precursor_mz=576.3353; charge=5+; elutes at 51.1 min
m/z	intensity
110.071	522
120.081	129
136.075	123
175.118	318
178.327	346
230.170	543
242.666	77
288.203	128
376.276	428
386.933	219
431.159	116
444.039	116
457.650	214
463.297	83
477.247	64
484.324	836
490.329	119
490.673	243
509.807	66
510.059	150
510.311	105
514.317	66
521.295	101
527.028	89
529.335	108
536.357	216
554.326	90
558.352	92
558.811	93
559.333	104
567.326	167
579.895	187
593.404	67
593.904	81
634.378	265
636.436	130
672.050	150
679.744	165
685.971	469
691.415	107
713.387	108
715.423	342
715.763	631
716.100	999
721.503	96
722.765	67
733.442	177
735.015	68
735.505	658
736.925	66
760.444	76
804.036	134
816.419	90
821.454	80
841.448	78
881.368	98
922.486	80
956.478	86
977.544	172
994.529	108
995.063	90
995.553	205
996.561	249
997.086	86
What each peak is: 110.071 (H immonium); 175.118 (y1); 230.170 (intact tag); 242.666 (y4^2); 386.933 (b4^3); 431.159 (int PSMD); 457.650 (b6^3); 484.324 (y4); 490.673 (b7^3); 536.357 (b8^3); 579.895 (b4^2); 636.436 (b5^2); 679.744 (b12^3); 685.971 (b6^2); 735.505 (b7^2); 760.444 (b14^3); 804.036 (b8^2); 841.448 (y7); 956.478 (y8)
Leading candidate: (tmt)-K(tmt)K(tmt)VDLVVHPSMDQNDPLVR
P(correct): 99%
PTMs: a TMT 6/10/11-plex tag on the N-terminus, a TMT 6/10/11-plex tag on K1 and a TMT 6/10/11-plex tag on K2
Formula: C119[13C]12H220N31[15N]3O35S
Mass error: -3.9 ppm
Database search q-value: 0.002
From protein: General transcription factor 3C polypeptide 1 (GTF3C1, Q12789)
Protein positions: 686-704
Organism: Homo sapiens
Neutral mass: 2876.640 Da

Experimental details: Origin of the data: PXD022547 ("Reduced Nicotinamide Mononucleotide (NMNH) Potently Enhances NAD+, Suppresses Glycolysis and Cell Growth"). Sample organism: Homo sapiens. Conditions of this sample: material: cultured cells. The enzyme used for digestion was trypsin. These are HCD spectra acquired on Orbitrap Fusion Lumos.